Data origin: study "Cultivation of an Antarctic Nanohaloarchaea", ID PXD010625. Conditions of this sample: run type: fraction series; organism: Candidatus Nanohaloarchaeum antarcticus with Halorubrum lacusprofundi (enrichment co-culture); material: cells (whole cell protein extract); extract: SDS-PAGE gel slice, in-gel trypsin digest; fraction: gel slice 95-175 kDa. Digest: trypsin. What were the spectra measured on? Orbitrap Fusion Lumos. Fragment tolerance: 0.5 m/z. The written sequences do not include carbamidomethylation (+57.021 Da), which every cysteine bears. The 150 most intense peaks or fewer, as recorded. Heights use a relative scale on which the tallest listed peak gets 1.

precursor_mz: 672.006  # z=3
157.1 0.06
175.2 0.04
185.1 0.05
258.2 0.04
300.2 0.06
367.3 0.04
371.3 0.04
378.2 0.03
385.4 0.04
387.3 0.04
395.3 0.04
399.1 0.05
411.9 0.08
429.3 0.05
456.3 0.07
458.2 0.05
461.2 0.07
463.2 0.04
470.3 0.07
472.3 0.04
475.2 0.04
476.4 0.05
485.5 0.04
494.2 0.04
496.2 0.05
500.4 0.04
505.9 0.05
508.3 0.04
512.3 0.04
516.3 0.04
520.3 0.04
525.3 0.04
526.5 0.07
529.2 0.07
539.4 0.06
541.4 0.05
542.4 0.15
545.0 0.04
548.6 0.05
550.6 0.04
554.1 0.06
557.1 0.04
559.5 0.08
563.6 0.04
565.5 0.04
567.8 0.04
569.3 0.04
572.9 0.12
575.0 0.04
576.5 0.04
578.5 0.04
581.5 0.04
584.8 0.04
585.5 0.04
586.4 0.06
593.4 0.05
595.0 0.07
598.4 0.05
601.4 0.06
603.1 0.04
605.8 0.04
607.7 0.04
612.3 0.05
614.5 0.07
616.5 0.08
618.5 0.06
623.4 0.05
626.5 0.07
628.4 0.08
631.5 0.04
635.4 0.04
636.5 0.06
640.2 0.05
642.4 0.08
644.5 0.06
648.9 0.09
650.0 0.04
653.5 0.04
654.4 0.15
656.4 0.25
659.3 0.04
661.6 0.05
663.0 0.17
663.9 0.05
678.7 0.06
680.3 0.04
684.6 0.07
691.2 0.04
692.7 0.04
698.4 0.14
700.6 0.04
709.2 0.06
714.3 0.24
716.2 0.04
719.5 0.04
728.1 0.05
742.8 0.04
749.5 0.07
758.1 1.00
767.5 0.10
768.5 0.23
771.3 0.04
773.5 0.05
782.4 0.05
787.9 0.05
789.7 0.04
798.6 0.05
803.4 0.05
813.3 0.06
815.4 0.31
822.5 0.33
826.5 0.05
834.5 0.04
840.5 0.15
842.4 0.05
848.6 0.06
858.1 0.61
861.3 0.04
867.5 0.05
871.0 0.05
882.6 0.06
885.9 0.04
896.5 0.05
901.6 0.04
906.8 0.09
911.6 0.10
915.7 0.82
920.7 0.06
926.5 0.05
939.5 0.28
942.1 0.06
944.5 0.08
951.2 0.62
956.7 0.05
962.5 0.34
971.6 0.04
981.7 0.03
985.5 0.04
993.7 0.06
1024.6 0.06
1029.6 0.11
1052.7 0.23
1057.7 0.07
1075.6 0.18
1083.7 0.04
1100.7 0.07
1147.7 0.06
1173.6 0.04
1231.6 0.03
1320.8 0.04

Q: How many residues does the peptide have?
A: Length: 18 residues.

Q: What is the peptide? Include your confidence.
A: IADAEPSVLFTGDGFYRR (confidence 99%)

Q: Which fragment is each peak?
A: 175.2 y1, 185.1 b2, 300.2 b3, 371.3 b4, 494.2 y3, 572.9 b11(2+), 656.4 a7, 698.4 y5, 758.1 y13(2+), 822.5 y14(2+), 858.1 y15(2+), 896.5 b9, 906.8 y16-18(2+) or y16-17(2+), 911.6 b17-18(2+), 915.7 y16(2+), 951.2 y17(2+), 1231.6 y10

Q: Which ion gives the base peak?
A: The peak at m/z 758.1 comes from y13(2+), that is, the last 13 residues (PSVLFTGDGFYRR), charge 2+.

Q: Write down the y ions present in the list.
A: y1, y3, y5, y10, y13, y14, y15, y16 and y17.

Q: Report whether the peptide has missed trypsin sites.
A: Yes, 1: after R17.